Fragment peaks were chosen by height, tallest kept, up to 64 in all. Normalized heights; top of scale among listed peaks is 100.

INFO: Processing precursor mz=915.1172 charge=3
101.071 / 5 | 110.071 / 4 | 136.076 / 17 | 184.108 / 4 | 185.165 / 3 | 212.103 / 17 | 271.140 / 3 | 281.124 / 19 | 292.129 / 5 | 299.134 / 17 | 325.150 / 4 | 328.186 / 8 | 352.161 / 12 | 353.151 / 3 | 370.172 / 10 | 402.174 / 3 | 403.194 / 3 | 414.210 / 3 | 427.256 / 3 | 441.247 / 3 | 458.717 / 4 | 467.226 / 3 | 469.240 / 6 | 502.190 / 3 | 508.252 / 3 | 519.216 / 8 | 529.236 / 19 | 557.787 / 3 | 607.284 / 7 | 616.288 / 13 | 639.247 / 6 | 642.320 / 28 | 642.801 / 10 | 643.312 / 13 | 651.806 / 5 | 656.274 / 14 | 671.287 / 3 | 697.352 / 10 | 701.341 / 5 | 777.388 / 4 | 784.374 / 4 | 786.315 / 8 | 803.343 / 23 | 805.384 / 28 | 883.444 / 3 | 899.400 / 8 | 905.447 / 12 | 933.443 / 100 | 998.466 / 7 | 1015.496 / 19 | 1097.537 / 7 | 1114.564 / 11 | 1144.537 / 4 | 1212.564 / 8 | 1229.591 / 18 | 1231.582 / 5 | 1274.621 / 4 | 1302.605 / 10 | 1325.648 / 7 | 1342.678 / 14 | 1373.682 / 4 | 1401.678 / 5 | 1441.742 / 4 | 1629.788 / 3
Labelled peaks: 519.22: y4, 656.27: y5, 803.34: y6, 402.17: y6^2+, 458.72: y7^2+, 1015.50: y8, 508.25: y8^2+, 1114.56: y9, 557.79: y9^2+, 1229.59: y10, 1342.68: y11, 1441.74: y12, 414.21: b3, 529.24: b4, 642.32: b5, 805.38: b6, 403.19: b6^2+, 933.44: b7, 467.23: b7^2+, 1144.54: b9, 616.29: b10^2+, 1302.61: b11, 651.81: b11^2+, 1401.68: b12, 701.34: b12^2+, 1629.79: b14, 502.19: y4-NH3, 639.25: y5-NH3, 786.32: y6-NH3, 899.40: y7-NH3, 998.47: y8-NH3, 1097.54: y9-NH3, 1212.56: y10-NH3, 1325.65: y11-NH3, 607.28: b10-H2O^2+, 642.80: b11-H2O^2+, 777.39: a6, 905.45: a7, 1274.62: a11, 1373.68: a12, 184.11: internal PN-CO, 212.10: internal PN, 281.12: internal PNS-H2O, 292.13: internal YQ, 299.13: internal PNS, 328.19: internal VLD, 370.17: internal PNSA, 427.26: internal VLDV, 469.24: internal PNSAV, 101.07: imm. Q, 110.07: imm. H, 136.08: imm. Y
Rank 1: RQEDIYQPNSAVLDVVIFHRDDN
Conf.: 99%
Mods: none
Molecular formula: C119H183N35O40
Theoretical neutral mass: 2742.3362 Da
Explained intensity: 89%
Source protein: Allergen Cr-PI (LOC103514781, A0A1S4EI64)
Order not fixed by the main ion series: R1-E3, P8-N9, R20-N23

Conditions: The material is from Diaphorina citri. There was no protease digestion in this experiment. MS used: Orbitrap Fusion Lumos.